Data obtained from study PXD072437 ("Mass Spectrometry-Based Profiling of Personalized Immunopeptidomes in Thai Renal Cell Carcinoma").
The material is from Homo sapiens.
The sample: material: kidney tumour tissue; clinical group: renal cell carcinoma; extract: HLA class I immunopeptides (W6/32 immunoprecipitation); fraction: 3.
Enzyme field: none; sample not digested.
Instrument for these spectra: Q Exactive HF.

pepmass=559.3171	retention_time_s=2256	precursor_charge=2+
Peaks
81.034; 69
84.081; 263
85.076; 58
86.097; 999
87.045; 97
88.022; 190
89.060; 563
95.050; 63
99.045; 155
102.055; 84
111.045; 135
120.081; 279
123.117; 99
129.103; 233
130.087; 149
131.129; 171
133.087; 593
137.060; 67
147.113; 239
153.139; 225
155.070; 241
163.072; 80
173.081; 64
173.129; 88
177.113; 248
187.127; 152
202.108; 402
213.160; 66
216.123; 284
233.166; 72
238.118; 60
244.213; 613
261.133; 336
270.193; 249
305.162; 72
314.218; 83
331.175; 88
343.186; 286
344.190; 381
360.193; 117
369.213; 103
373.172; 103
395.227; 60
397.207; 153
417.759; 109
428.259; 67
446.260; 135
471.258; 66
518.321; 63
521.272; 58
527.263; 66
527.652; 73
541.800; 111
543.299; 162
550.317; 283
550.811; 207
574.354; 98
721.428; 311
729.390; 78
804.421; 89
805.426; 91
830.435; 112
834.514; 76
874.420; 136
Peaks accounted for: y1 (147.113); y4 (446.260); y5 (574.354); y6 (721.428); y7 (834.514); y7^2 (417.759); b4 (397.207); b7 (729.390); y1-H2O (129.103); y1-NH3 (130.087); y4-H2O (428.259); a4 (369.213); precursor-H2O^2 (550.317); precursor-NH3^2 (550.811); Imm-K-NH3 (84.081); Imm-L/I (86.097); Imm-E (102.055); Imm-F (120.081)
ID: (pyro)-QTALFKGLEK [secure]
Monoisotopic mass: 1116.6179 Da
Precursor error: +1.6 ppm
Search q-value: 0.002
From protein: Cation channel sperm-associated protein 1 (CATSPER1, Q8NEC5)
Residues whose order the peaks leave open: Q1-A3, L8-E9